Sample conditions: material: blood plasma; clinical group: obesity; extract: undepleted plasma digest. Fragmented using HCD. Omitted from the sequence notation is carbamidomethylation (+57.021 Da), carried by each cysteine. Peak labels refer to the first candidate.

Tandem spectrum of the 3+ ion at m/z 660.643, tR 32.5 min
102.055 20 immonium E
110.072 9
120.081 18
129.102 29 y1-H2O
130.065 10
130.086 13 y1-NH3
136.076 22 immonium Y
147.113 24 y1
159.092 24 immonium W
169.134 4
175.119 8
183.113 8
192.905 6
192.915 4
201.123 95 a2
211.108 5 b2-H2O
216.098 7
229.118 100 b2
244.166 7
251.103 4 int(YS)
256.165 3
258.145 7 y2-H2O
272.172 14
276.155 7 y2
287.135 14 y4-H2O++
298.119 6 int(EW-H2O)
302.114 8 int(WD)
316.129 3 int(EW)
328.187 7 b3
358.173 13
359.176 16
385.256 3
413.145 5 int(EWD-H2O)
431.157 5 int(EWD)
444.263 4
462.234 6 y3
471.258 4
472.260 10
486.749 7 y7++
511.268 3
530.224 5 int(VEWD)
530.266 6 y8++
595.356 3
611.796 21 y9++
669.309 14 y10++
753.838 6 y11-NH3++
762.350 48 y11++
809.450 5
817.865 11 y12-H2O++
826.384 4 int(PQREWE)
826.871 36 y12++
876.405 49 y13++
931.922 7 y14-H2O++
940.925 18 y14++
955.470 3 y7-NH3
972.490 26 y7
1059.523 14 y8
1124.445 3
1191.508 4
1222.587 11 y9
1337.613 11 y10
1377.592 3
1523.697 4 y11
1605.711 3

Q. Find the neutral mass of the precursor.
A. 1978.907 Da, found by subtracting 1.00728 from the m/z and multiplying the difference by 3.

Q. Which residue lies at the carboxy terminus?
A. K, lysine.

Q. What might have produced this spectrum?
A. VEVEWDYSPQREWEK (0.99)

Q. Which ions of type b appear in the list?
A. b2 and b3.

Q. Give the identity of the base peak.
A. m/z: 229.118 | Ion: b2 | Description: the first 2 residues (VE), charge 1+

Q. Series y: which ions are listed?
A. y1, y2, y3, y7, y8, y9, y10, y11, y12, y13 and y14.